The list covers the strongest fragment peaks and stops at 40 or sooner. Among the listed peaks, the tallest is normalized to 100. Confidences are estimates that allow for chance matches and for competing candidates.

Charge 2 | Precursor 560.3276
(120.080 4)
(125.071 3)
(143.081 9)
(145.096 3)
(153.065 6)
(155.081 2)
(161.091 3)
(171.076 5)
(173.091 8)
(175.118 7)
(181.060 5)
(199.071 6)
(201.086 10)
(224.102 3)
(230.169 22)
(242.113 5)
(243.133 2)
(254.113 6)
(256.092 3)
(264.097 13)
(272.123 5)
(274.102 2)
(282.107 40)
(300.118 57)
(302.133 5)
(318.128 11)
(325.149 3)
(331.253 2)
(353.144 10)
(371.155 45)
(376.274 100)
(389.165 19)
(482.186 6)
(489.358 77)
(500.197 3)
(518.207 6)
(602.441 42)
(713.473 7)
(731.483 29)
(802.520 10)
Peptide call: [Acetyl]-SSTAELIK[TMT6plex]
How sure: near certain
Elemental formula: C46[13C]4H87N10[15N]O17; Theoretical neutral mass: 1118.6386 Da; Mass error: +1.8 ppm; Share of listed intensity explained: 77%; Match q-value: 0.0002; Residues whose order the peaks leave open: S1-T3
Fragment annotation:
376.274: y1
489.358: y2
300.118: b3-18
371.155: b4-18
602.441: y3
731.483: y4
230.169: cleaved tag
389.165: b4
318.128: b3
201.086: internal AE
802.520: y5
173.091: internal TA
713.473: y4-18
518.207: b5
199.071: b2-18
302.133: internal TAE
145.096: internal TA-28
500.197: b5-18
243.133: internal EL
155.081: internal TA-18

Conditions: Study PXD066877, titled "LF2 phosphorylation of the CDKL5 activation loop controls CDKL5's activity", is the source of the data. The sample derives from Chlamydomonas reinhardtii. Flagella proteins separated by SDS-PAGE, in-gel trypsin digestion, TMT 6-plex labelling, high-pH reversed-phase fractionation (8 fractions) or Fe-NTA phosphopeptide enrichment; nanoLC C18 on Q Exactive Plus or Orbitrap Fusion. The protease here was trypsin. Fragmentation used: HCD.